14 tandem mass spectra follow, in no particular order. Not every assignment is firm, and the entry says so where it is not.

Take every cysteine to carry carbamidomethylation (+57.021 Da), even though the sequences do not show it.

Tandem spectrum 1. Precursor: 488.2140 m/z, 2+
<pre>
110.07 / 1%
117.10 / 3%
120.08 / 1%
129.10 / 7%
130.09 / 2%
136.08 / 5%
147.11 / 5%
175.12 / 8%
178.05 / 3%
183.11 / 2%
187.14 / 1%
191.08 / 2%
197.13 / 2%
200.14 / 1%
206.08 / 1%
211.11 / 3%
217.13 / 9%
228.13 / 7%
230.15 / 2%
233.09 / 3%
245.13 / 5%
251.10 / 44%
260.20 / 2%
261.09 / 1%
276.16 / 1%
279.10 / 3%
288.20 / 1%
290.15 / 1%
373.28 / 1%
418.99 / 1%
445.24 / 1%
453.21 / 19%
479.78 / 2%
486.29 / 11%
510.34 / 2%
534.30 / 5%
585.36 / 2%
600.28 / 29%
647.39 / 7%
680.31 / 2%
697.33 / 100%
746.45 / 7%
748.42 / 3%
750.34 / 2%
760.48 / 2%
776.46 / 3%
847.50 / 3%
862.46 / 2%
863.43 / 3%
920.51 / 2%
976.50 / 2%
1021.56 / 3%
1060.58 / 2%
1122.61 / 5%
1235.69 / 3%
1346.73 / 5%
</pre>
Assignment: DYPFYDR 95%
Peaks accounted for: 175.12: y1 | 290.15: y2 | 453.21: y3 | 600.28: y4 | 697.33: y5 | 279.10: b2 | 680.31: y5-NH3 | 261.09: b2-H2O | 251.10: a2 | 217.13: internal PF-CO | 245.13: internal PF | 120.08: Imm-F | 136.08: Imm-Y

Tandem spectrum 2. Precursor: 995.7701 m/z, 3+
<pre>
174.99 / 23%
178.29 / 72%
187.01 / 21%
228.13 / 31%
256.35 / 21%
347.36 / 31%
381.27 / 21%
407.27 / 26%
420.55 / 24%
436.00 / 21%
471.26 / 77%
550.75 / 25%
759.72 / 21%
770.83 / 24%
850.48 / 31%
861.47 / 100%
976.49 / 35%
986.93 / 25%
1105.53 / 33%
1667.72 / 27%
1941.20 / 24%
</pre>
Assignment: NLTANDPSQDYVASDCEEDPEVEFLK 60%
Peaks accounted for: 407.27: y3 | 861.47: y7 | 976.49: y8 | 1105.53: y9 | 1667.72: y14 | 228.13: b2

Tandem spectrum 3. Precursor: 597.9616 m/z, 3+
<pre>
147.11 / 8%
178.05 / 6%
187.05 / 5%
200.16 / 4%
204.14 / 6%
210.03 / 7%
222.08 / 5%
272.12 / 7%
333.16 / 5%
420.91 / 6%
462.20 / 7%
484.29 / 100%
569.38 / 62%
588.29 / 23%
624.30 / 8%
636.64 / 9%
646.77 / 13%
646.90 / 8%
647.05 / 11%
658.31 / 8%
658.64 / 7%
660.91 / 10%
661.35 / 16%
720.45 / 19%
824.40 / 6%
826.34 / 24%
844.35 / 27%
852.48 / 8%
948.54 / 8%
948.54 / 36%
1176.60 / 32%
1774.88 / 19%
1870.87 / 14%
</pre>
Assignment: EQEREGDPMANFIKK 90%
Peaks accounted for: 147.11: y1 | 720.45: y6 | 948.54: y8 | 272.12: b4²⁺ | 844.35: b7 | 826.34: b7-H2O | 462.20: b8-H2O²⁺

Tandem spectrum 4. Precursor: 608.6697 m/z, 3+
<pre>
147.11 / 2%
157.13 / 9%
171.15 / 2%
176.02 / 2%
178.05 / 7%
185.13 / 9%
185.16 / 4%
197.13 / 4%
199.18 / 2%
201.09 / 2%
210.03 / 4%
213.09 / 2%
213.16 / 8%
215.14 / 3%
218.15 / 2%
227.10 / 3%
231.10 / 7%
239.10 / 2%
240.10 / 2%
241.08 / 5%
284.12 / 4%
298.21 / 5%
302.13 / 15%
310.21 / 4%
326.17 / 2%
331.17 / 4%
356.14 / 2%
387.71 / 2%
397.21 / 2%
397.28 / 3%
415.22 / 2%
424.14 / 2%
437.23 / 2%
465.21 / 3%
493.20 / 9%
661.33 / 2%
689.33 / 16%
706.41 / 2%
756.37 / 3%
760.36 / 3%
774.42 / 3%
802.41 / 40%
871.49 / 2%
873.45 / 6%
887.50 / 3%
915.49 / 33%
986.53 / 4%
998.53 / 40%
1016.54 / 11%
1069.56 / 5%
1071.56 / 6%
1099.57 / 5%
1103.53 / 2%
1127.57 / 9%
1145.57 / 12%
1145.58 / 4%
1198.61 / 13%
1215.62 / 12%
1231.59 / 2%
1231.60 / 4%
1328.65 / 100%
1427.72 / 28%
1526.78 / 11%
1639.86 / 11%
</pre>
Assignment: ALIVVPCAEGKIPEEAK 99%
Peaks accounted for: 147.11: y1 | 218.15: y2 | 871.49: y8 | 1071.56: y10 | 1231.60: y11 | 1328.65: y12 | 1427.72: y13 | 1526.78: y14 | 1639.86: y15 | 185.13: b2 | 298.21: b3 | 397.28: b4 | 157.13: a2 | 356.14: internal PEE

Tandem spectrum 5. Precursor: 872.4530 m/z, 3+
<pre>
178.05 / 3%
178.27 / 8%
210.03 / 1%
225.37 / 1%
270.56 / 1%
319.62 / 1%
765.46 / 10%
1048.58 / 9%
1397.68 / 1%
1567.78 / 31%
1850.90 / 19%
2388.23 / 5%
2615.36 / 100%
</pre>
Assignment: ARPVILDPADPTGNVAGGNPEGWRR 60%
Peaks accounted for: 1567.78: y15 | 1850.90: y18 | 2388.23: y23 | 765.46: b7 | 1048.58: b10 | 2615.36: precursor

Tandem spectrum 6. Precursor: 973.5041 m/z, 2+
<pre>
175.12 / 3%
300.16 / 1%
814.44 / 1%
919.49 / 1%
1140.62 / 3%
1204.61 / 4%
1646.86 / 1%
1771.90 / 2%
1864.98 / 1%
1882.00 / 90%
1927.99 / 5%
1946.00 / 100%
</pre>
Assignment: GLEILTDM(ox)SRPVQLSDR 90%
Peaks accounted for: 175.12: y1 | 814.44: y7 | 1204.61: y10 | 1646.86: y14 | 300.16: b3 | 1771.90: b16 | 1140.62: y10-CH4SO | 1946.00: precursor

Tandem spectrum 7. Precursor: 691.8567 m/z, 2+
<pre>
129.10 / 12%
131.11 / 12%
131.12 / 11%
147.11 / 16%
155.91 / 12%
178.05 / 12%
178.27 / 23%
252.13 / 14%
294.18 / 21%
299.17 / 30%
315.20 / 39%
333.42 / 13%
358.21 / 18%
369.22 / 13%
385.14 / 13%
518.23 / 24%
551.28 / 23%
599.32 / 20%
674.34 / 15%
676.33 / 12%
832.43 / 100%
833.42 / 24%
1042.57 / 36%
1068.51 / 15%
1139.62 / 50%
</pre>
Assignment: GEGPPLPPHADPAK 90%
Peaks accounted for: 147.11: y1 | 315.20: y3 | 832.43: y8 | 1042.57: y10 | 1139.62: y11 | 551.28: b6 | 1068.51: b11 | 129.10: y1-H2O | 252.13: internal GPP | 518.23: internal PPHAD

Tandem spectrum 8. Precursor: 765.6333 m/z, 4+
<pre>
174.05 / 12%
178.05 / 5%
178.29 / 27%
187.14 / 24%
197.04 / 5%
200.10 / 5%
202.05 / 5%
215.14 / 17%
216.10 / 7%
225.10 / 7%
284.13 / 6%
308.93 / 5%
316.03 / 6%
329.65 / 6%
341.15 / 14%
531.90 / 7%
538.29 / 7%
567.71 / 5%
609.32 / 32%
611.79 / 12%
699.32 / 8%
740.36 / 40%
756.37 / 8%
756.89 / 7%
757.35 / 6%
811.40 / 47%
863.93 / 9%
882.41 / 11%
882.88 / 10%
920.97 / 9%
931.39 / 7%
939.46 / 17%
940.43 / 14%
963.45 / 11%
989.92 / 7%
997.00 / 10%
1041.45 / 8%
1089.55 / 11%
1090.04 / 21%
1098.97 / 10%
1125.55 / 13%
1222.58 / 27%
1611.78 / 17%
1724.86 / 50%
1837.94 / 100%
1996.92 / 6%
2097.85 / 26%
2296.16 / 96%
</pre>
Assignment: TLASQDDKPLNYGHALLPGEGAAMAEYVK 90%
Peaks accounted for: 538.29: y4 | 609.32: y5 | 740.36: y6 | 811.40: y7 | 939.46: y9 | 1222.58: y12 | 611.79: y12²⁺ | 215.14: b2 | 1611.78: b15 | 1724.86: b16 | 1837.94: b17 | 1089.55: b21²⁺ | 187.14: a2 | 200.10: internal GAA | 216.10: internal SQ | 284.13: internal PGE | 341.15: internal PGEG | 1090.04: b21²⁺ isotope

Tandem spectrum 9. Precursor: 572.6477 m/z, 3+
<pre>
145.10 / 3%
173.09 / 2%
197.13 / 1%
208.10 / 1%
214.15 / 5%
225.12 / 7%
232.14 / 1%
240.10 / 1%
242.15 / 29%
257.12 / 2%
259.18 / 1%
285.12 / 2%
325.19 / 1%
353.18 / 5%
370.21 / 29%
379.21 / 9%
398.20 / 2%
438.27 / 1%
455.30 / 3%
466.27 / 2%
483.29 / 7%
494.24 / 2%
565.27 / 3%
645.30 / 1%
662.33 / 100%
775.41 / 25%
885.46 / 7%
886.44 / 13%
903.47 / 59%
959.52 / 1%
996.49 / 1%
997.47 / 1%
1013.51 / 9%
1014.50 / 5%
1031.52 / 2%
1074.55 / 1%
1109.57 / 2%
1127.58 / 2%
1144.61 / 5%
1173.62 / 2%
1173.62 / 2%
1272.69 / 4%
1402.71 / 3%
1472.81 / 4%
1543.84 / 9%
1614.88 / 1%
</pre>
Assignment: TAASLVVDSGKDGVQIR 90%
Peaks accounted for: 959.52: y9 | 1074.55: y10 | 1173.62: y11 | 1272.69: y12 | 1472.81: y14 | 1543.84: y15 | 1614.88: y16 | 173.09: b2 | 145.10: a2

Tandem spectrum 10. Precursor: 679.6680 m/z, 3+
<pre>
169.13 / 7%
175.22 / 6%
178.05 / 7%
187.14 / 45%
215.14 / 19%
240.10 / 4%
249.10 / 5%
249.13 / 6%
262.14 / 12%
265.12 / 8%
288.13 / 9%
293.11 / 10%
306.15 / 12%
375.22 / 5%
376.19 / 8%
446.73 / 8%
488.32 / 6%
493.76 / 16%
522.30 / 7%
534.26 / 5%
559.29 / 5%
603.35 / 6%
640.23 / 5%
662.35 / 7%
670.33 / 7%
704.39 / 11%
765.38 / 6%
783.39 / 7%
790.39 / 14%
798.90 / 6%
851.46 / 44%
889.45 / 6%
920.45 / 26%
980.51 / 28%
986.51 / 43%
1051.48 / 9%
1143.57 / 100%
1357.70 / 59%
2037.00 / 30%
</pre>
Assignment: (pyro)-QSIEDKVHMPVDCINIR 90%
Peaks accounted for: 790.39: y6 | 889.45: y7 | 986.51: y8 | 493.76: y8²⁺ | 559.29: y9²⁺ | 798.90: y13²⁺ | 783.39: b7 | 920.45: b8 | 1051.48: b9 | 765.38: b7-H2O | 2037.00: precursor

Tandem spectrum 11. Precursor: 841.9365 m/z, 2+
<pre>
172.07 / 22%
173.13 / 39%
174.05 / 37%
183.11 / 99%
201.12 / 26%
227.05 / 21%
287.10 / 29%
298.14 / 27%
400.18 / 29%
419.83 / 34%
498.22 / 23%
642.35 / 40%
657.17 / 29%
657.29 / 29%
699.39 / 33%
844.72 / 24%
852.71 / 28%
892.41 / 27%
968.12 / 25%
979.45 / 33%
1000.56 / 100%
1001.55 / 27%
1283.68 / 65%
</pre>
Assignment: NGDLPWPPLRNEFK 90%
Peaks accounted for: 1000.56: y8 | 1283.68: y10 | 642.35: y10²⁺ | 172.07: b2 | 287.10: b3 | 400.18: b4

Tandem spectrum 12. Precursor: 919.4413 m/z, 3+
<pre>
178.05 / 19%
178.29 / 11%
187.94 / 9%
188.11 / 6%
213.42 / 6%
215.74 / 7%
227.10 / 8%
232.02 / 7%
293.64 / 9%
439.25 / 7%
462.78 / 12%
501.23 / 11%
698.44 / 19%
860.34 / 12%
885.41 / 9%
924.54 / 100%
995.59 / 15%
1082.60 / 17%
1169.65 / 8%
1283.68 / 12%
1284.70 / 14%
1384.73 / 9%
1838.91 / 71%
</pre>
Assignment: GKAEDPEGTTEQETGGSSAPEPLEVIK 90%
Peaks accounted for: 698.44: y6 | 924.54: y8 | 462.78: y8²⁺ | 995.59: y9 | 1082.60: y10 | 1169.65: y11 | 1283.68: y13 | 1384.73: y14 | 501.23: b5 | 885.41: b9 | 227.10: internal PE | 1284.70: y13 isotope

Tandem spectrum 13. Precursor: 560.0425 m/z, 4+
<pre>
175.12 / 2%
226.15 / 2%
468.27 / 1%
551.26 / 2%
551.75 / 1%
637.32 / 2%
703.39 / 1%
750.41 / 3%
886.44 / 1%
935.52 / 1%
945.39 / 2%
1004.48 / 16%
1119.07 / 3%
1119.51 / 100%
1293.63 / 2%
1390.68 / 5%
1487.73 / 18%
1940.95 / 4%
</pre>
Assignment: APKPDAGLPPHMSSRPPEPQK 90%
Peaks accounted for: 1293.63: y11 | 1390.68: y12 | 1487.73: y13 | 1940.95: y18 | 637.32: b7 | 750.41: b8 | 1119.07: precursor²⁺

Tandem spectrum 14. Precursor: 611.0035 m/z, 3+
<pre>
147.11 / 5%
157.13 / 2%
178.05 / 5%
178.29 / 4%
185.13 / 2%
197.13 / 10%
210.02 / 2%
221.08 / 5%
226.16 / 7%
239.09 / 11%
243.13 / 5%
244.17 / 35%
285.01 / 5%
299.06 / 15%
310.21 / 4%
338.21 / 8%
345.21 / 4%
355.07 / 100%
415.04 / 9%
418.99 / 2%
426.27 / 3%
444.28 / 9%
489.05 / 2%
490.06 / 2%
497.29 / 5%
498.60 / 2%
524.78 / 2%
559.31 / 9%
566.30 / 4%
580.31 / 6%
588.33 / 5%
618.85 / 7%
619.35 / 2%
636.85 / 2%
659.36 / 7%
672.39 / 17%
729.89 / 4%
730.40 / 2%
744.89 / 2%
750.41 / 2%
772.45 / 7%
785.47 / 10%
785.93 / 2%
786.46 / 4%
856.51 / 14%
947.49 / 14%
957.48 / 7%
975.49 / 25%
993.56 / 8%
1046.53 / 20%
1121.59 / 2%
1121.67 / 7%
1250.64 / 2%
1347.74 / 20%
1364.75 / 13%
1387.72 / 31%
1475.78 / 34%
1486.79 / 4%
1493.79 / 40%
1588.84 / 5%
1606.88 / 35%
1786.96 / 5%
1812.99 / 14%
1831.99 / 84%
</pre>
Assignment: (pyro)-QIIEQDKHALLDVTPK 99%
Peaks accounted for: 147.11: y1 | 244.17: y2 | 345.21: y3 | 444.28: y4 | 559.31: y5 | 672.39: y6 | 785.47: y7 | 856.51: y8 | 993.56: y9 | 497.29: y9²⁺ | 1121.67: y10 | 618.85: y11²⁺ | 1364.75: y12 | 1493.79: y13 | 498.60: y13³⁺ | 1606.88: y14 | 338.21: b3 | 975.49: b8 | 1046.53: b9 | 580.31: b10²⁺ | 636.85: b11²⁺ | 1387.72: b12 | 1486.79: b13 | 226.16: y2-H2O | 426.27: y4-H2O | 1347.74: y12-NH3 | 1475.78: y13-H2O | 957.48: b8-H2O | 197.13: a2 | 310.21: a3 | 947.49: a8 | 157.13: internal AL-CO | 185.13: internal AL | 243.13: internal IE

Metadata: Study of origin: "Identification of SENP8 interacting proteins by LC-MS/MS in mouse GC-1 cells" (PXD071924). In terms of species, the sample is from Mus musculus. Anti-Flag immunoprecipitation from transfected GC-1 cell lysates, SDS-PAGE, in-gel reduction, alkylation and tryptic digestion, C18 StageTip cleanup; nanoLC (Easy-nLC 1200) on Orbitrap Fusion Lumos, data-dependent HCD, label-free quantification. Cleavage enzyme: trypsin. Data were collected on Orbitrap Fusion Lumos. Fragments with a clear isotope pattern were recalculated as singly charged ions.